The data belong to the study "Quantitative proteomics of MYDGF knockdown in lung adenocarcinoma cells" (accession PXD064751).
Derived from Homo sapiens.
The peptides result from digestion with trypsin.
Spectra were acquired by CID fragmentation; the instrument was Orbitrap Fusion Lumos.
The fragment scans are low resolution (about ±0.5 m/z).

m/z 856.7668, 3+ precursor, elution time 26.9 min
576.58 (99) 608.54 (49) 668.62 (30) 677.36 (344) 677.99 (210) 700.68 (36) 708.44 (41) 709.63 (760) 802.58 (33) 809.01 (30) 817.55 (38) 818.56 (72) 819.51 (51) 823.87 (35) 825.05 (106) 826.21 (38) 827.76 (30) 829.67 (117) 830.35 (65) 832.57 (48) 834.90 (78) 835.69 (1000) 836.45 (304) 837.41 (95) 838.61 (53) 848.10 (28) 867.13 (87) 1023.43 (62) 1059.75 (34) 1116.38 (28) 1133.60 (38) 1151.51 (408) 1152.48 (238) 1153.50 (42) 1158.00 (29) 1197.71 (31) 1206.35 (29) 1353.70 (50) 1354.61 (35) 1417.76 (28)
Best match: [+229.1629]-IREGM[+15.9949]AALQSDPW[+31.9898]QQELYR
Probability correct: 40%
Runners-up: something else, probability 60%
Observed mass: 2567.279 Da
What each peak is: b11++ (709.63) | y8 (1151.51) | y10++ (677.36) | y6 (836.45) | y8 isotope (1152.48) | y8++ (576.58) | y6 isotope (837.41) | b13++ (867.13) | y6-H2O (818.56) | y10 (1353.70) | b9++ (608.54) | b5 (832.57) | y5 (708.44) | y8-H2O (1133.60) | y10 isotope (1354.61) | b11 (1417.76)